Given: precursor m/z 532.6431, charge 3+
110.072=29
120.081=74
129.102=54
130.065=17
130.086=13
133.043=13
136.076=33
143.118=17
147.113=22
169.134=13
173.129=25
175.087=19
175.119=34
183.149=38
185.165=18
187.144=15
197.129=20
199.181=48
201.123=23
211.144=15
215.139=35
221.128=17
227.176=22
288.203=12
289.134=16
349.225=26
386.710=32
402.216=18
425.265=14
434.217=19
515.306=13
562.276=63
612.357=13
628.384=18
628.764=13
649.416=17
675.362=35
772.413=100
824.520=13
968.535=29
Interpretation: ILC[+57.0215]KLPVPLQVC[+57.0215]R (confidence 99%)
Precursor error: +1.5 ppm | Share of listed intensity explained: 42% | Backbone bonds with an ion: 8 of 12 | Neutral mass: 1594.907 Da | Stretches of unproven order: C3-K4, P6-V7, V11-C12
Fragment assignments: y1+ (175.12); y3+ (434.22); y4+ (562.28); y5+ (675.36); y6+ (772.41); y6++ (386.71); y8+ (968.54); b2+ (227.18); b4+ (515.31); b5+ (628.38); a2+ (199.18); LC[+57.0215]K internal (402.22); Imm-C(cam) (133.04)

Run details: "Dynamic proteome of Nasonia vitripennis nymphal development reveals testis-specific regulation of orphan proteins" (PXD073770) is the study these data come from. Source species: Nasonia vitripennis. Digested with trypsin. MS used: Q Exactive HF.